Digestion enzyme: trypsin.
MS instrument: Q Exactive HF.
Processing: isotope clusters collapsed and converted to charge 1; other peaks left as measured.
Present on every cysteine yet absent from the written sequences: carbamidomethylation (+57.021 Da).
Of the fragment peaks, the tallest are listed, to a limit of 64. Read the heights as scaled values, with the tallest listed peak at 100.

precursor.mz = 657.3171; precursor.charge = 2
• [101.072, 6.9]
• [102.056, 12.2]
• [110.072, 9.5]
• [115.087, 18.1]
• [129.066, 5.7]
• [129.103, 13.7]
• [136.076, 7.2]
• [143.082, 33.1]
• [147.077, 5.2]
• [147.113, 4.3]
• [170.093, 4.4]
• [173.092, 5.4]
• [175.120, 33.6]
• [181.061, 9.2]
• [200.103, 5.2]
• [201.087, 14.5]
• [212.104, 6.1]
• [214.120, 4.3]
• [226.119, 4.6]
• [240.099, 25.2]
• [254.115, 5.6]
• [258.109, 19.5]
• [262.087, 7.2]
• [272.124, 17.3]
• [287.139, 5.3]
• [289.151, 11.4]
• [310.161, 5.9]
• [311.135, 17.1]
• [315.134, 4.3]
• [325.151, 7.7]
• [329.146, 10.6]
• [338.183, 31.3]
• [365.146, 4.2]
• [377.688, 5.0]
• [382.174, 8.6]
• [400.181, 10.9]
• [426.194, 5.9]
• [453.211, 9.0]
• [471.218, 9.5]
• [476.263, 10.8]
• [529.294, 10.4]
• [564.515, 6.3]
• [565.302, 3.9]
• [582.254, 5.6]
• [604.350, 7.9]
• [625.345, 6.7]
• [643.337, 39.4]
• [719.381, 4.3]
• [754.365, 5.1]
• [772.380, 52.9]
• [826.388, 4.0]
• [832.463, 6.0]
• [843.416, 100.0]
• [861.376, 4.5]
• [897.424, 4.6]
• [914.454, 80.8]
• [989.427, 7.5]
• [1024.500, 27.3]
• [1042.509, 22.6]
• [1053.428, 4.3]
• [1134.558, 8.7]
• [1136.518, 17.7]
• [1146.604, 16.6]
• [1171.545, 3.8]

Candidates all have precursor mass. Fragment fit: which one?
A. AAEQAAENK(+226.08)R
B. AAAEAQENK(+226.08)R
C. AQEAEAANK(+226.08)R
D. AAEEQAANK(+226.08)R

(A)
Counting the matched b and y ions gives 12 for A, 7 for B, 7 for C and 7 for D.

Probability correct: 0.90
Ion assignments: 175.120: y1 | 529.294: y2 | 643.337: y3 | 772.380: y4 | 843.416: y5 | 914.454: y6 | 1042.509: y7 | 1171.545: y8 | 143.082: b2 | 272.124: b3 | 400.181: b4 | 471.218: b5 | 754.365: y4-H2O | 826.388: y5-NH3 | 897.424: y6-NH3 | 1024.500: y7-H2O | 254.115: b3-H2O | 382.174: b4-H2O | 453.211: b5-H2O | 115.087: a2 | 173.092: int AE-CO | 200.103: int QA | 201.087: int AE | 240.099: int EQ-H2O | 258.109: int EQ | 311.135: int AEQ-H2O | 329.146: int AEQ | 101.072: Imm-Q | 102.056: Imm-E